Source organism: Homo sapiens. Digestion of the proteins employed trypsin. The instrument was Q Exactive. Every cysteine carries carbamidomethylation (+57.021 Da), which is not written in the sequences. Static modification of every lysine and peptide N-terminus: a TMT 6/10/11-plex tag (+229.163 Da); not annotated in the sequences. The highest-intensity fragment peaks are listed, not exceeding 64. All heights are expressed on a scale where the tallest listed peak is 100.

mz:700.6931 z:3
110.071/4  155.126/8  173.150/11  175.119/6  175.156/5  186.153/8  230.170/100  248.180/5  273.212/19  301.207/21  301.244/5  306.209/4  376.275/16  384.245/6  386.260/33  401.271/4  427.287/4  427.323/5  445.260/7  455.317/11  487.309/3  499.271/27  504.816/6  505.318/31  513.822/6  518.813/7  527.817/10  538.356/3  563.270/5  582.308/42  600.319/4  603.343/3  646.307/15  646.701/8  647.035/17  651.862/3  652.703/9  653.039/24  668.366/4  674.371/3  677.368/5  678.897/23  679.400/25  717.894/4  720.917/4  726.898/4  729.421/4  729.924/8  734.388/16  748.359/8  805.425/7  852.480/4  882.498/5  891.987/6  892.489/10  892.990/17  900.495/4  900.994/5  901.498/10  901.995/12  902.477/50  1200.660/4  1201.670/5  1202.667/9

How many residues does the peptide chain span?
A total of 13 residues.

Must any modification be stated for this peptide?
Yes, this peptide has oxidation on M2 and phosphorylation on T4.

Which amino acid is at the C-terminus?
Lysine (K).

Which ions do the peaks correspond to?
y1 376.275
y2 505.318
y4 677.368
y5 734.388
y6 805.425
y7 902.477
y9^2+ 678.897
b1 301.207
b3 563.270
y2-18 487.309
b2-64 384.245
b3-64 499.271
b4-98 646.307
a1 273.212
cleaved tag 230.170
y9^2+ iso1 679.400

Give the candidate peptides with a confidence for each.
AM[+15.9949]DT[+79.9663]PKPAGGDEK
Match confidence: firm

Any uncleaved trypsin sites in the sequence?
The peptide contains none.

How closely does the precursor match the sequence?
The theoretical value, m/z 700.6932, yields a relative error of -0.2 ppm.

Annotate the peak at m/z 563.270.
The peak at m/z 563.270 is the ion b3, which here means the first 3 residues (AMD), charge 1+.